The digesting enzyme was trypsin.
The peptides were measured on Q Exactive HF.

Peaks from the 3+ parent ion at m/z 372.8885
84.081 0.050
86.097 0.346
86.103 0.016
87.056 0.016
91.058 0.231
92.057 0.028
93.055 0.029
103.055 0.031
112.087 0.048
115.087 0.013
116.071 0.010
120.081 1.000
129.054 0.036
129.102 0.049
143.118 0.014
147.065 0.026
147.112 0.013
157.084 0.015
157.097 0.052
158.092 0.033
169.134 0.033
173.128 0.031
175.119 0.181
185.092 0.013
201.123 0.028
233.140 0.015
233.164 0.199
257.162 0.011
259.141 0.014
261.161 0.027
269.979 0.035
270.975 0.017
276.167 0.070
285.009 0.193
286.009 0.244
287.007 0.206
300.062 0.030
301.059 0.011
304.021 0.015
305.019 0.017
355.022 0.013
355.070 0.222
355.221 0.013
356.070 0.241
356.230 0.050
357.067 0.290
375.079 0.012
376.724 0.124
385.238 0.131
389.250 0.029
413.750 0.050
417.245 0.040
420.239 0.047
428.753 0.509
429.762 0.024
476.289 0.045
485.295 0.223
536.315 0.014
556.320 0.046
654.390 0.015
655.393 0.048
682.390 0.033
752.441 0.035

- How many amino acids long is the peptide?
  Residue count: 9.

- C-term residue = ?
  Arginine, symbol R.

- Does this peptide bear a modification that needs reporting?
  None.

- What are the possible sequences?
  FLSPVRLER, probability 0.99

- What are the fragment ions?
  - y1+, 175.119
- y3+, 417.245
- y6++, 385.238
- y6+++, 257.162
- y7++, 428.753
- y8++, 485.295
- b2+, 261.161
- y1-NH3+, 158.092
- y4-NH3+, 556.320
- y5-NH3+, 655.393
- y6-NH3+, 752.441
- y6-NH3++, 376.724
- y7-NH3++, 420.239
- y8-H2O++, 476.289
- a2+, 233.164
- int SP-CO, 157.097
- int LS-CO, 173.128
- int SP, 185.092
- int LS, 201.123
- imm L/I, 86.097
- imm R-NH3, 112.087
- imm F, 120.081